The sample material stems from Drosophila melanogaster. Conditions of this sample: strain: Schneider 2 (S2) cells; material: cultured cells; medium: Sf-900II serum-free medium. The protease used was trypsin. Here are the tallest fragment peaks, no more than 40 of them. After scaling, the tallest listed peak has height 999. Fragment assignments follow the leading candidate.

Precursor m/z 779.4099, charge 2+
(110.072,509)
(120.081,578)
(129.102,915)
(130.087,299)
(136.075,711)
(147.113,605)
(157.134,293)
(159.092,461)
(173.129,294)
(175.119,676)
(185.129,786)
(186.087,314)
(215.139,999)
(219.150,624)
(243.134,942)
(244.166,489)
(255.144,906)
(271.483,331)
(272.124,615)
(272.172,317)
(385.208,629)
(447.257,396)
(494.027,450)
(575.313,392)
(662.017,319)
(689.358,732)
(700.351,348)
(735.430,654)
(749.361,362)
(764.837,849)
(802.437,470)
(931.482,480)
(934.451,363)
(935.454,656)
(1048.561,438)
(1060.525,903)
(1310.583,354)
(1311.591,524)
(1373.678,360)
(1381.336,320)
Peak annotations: 147.113 (y1 +K) | 447.257 (y4 +TQA) | 575.313 (y5 +Q) | 689.358 (y6 +N) | 802.437 (y7 +I) | 931.482 (y8 +E) | 1060.525 (y9 +E) | 1373.678 (y12 +AEL) | 185.129 (b2 +IA) | 385.208 (b4 +AE) | 129.102 (y1-H2O) | 130.087 (y1-NH3) | 157.134 (a2) | 272.124 (AAE internal)
Call: IAAELEEINQTQAK
Certainty: 0.99
Modifications: none; Precursor mass error: +0.4 ppm; Backbone bonds with an ion: 9 of 13; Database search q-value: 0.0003; Taxon: Drosophila melanogaster; Precursor neutral mass: 1556.805 Da; Order taken from the database: I1-A2, A3-E4, T11-A13